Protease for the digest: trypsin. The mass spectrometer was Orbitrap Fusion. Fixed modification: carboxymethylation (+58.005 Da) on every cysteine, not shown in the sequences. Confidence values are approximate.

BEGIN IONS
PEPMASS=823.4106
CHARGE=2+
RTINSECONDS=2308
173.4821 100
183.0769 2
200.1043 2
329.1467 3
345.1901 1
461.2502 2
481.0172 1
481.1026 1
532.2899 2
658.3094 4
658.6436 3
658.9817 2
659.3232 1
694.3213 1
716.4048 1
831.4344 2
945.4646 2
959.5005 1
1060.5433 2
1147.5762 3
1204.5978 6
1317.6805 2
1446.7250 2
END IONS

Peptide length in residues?
Number of residues: 16.

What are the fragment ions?
461.25 [y(4)], 532.29 [y(5)], 716.40 [y(7)], 831.43 [y(8)], 959.50 [y(9)], 1060.54 [y(10)], 1147.58 [y(11)], 1204.60 [y(12)], 1317.68 [y(13)], 1446.73 [y(14)], 200.10 [b(2)], 329.15 [b(3)], 183.08 [b(2)-NH3]

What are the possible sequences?
AQELGSTQDALASAQR
How sure: 99%

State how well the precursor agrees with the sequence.
Against the calculated m/z of 823.4106, the error is 0.0 ppm.

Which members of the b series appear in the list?
b2 and b3.

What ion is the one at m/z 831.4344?
Ion: y(8). m/z: 831.4344. Corresponds to the last 8 residues (DALASAQR), charge 1+.

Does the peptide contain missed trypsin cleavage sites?
No missed sites.